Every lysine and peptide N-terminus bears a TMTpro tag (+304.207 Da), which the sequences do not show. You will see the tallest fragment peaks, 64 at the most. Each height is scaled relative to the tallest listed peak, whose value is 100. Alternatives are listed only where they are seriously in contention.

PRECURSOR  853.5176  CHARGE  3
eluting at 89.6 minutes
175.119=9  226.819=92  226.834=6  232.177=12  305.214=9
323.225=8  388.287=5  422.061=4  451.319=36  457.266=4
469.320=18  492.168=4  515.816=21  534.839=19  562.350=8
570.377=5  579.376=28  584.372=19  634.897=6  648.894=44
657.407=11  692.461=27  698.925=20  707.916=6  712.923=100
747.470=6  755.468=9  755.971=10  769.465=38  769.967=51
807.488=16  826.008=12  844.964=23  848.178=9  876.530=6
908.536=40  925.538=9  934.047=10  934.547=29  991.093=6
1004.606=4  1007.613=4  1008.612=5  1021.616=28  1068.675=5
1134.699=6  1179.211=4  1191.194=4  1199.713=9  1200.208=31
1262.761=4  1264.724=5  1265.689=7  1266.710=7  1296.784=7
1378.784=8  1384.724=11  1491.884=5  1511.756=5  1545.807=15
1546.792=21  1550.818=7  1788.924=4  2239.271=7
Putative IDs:
#1 SKLMVEQILTDLQK | 99%
Calculated mass: 2557.5335 Da | Mass error: -1.0 ppm | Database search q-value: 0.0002 | Stretches of unproven order: S1-L3
Fragment ions:
175.119=9[n/a]  226.819=92[n/a]  226.834=6[n/a]  232.177=12[n/a]  305.214=9[cleaved tag]
323.225=8[n/a]  388.287=5[n/a]  422.061=4[n/a]  451.319=36[y1]  457.266=4[n/a]
469.320=18[b3 2+]  492.168=4[n/a]  515.816=21[n/a]  534.839=19[b4 2+]  562.350=8[y2-NH3]
570.377=5[n/a]  579.376=28[y2]  584.372=19[b5 2+]  634.897=6[n/a]  648.894=44[b6 2+]
657.407=11[n/a]  692.461=27[y3]  698.925=20[n/a]  707.916=6[n/a]  712.923=100[b7 2+]
747.470=6[n/a]  755.468=9[n/a]  755.971=10[n/a]  769.465=38[b8 2+]  769.967=51[b8 2+ iso1]
807.488=16[y4]  826.008=12[b9 2+]  844.964=23[n/a]  848.178=9[n/a]  876.530=6[b10 2+]
908.536=40[y5]  925.538=9[b11-NH3 2+]  934.047=10[b11 2+]  934.547=29[n/a]  991.093=6[n/a]
1004.606=4[n/a]  1007.613=4[n/a]  1008.612=5[n/a]  1021.616=28[y6]  1068.675=5[b4]
1134.699=6[y7]  1179.211=4[n/a]  1191.194=4[n/a]  1199.713=9[n/a]  1200.208=31[n/a]
1262.761=4[y8]  1264.724=5[n/a]  1265.689=7[n/a]  1266.710=7[n/a]  1296.784=7[b6]
1378.784=8[n/a]  1384.724=11[n/a]  1491.884=5[n/a]  1511.756=5[n/a]  1545.807=15[n/a]
1546.792=21[n/a]  1550.818=7[n/a]  1788.924=4[n/a]  2239.271=7[n/a]

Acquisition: The sample was digested using trypsin. Tandem mass spectra were obtained on Orbitrap Fusion Lumos.